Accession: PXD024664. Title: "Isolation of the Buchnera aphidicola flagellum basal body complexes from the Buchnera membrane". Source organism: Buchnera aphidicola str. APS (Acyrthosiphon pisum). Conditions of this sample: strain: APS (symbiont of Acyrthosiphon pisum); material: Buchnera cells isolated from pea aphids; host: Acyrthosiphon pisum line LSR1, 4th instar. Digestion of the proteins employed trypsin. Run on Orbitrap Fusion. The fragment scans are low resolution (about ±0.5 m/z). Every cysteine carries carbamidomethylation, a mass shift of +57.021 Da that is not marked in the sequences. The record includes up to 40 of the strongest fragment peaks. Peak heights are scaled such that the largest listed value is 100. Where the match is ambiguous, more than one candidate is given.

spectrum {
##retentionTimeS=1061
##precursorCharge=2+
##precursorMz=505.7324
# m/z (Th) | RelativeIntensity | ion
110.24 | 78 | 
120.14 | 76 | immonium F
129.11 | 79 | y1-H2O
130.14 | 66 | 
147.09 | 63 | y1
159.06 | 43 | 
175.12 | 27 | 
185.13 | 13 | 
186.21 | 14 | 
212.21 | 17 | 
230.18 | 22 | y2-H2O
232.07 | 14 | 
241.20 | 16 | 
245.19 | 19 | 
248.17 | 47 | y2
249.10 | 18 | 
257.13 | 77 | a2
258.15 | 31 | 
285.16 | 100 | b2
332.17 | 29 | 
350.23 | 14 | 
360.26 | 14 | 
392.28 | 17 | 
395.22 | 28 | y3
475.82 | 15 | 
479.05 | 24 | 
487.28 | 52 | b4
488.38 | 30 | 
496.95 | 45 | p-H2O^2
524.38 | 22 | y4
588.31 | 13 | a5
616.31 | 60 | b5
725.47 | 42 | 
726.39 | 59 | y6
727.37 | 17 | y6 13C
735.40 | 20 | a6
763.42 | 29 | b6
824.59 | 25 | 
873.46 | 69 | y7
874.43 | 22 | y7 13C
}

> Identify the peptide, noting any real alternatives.
HFSDEFTK
Probability: 0.99

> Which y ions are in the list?
y1, y2, y3, y4, y6 and y7.

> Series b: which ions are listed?
b2, b4, b5 and b6.

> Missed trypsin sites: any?
Missed cleavages: none.

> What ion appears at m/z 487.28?
The ion observed at m/z 487.28 is b4. It represents the first 4 residues (HFSD), charge 1+.